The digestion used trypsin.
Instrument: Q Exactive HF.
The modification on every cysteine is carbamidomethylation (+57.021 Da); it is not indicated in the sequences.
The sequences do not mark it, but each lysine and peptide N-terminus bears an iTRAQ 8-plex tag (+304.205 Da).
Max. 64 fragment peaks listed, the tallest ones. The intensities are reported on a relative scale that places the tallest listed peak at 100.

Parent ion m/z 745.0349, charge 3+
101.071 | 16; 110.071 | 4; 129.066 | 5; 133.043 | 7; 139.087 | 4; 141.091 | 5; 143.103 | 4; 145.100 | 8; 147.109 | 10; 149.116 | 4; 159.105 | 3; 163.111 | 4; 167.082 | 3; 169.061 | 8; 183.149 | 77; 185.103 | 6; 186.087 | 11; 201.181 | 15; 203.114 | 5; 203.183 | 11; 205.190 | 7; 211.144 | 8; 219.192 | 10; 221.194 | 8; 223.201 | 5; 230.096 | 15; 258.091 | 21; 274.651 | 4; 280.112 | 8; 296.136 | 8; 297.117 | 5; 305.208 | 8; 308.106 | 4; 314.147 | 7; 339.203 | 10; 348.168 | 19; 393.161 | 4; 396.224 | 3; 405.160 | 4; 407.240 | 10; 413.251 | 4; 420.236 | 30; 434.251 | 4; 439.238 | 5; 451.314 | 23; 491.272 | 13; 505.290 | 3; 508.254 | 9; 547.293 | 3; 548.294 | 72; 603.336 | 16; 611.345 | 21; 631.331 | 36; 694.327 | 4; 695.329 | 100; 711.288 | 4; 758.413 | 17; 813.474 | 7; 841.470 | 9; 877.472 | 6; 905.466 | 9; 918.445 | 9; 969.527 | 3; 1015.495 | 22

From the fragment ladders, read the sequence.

A precursor at m/z 745.0349 with charge 3+ means a neutral mass of 2232.083 Da.

y series, C-terminal end first, starting from the mass of water plus a proton (19.018):
y1 451.314: +432.296 = K(+304.21)
y2 611.345: +160.031 = C(+57.02)
y3 758.413: +147.068 = F
y4 918.445: +160.032 = C(+57.02)
y5 1015.495: +97.050 = P
Taking the last y ion from MH+ leaves 1217.60 = residues left unassigned

b series, reading in from the N-terminus, initial value a proton (1.007):
b1 420.236: +419.229 = D with the terminal +304.21
b2 491.272: +71.036 = A
b3 548.294: +57.022 = G
b4 695.329: +147.035 = M(+15.99)
b6 905.466: +210.137 = a gap, perhaps L/I + P

The complement of y 1015.495 lies 313.14 from b 905.466: residues left unassigned

That gives DAGM(ox){210.137}{313.14}PCFCK; these steps do not settle the rest.

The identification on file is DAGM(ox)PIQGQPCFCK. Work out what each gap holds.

210.137: PI, 210.137 by calculation
313.14: QGQ, 313.139 by calculation
Total: 2232.095 Da calculated, 2232.083 Da from the precursor.

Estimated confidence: 0.99
Peak annotations: 101.071 [imm Q]; 129.066 [internal-AG]; 133.043 [imm C(cam)]; 183.149 [internal-PI-CO]; 186.087 [internal-QG]; 211.144 [internal-PI]; 230.096 [internal-PC-CO]; 258.091 [internal-PC]; 280.112 [internal-CF-CO]; 305.208 [tag ion]; 308.106 [internal-CF]; 339.203 [internal-PIQ]; 396.224 [internal-PIQG]; 405.160 [internal-PCF]; 420.236 [b1]; 451.314 [y1]; 491.272 [b2]; 508.254 [y5 2+]; 548.294 [b3]; 611.345 [y2]; 631.331 [b4-CH4SO]; 695.329 [b4]; 758.413 [y3]; 841.470 [b6-CH4SO]; 877.472 [a6]; 905.466 [b6]; 918.445 [y4]; 969.527 [b7-CH4SO]; 1015.495 [y5]